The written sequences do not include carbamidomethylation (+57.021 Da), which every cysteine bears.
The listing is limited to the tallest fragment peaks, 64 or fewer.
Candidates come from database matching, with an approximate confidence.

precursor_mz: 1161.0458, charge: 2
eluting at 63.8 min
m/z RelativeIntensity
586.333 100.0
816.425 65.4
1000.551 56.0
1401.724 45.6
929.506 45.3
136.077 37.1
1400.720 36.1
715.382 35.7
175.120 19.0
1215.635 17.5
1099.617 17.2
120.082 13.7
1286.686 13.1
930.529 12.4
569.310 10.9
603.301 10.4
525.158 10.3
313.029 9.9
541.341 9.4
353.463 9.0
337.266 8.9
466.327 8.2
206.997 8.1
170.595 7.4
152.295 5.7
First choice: CTYYFSVDADVALTEPNSLR
Assignment confidence: 90%
Alternatives: none found
PTMs: only the fixed ones
Monoisotopic mass: 2320.0682 Da
Error: +3.8 ppm
Backbone bonds with an ion: 8 of 19
Taxon: Homo sapiens
Residues whose order the peaks leave open: C1-V7, D8-D10, P16-L19
What each peak is: immonium F at 120.082, immonium Y at 136.077, y1 at 175.120, y5-NH3 at 569.310, y5 at 586.333, y6 at 715.382, y7 at 816.425, y8 at 929.506, y9 at 1000.551, y10 at 1099.617, y13 at 1400.720, y13 isotope at 1401.724

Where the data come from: The material is from Homo sapiens. Acquired with HCD fragmentation.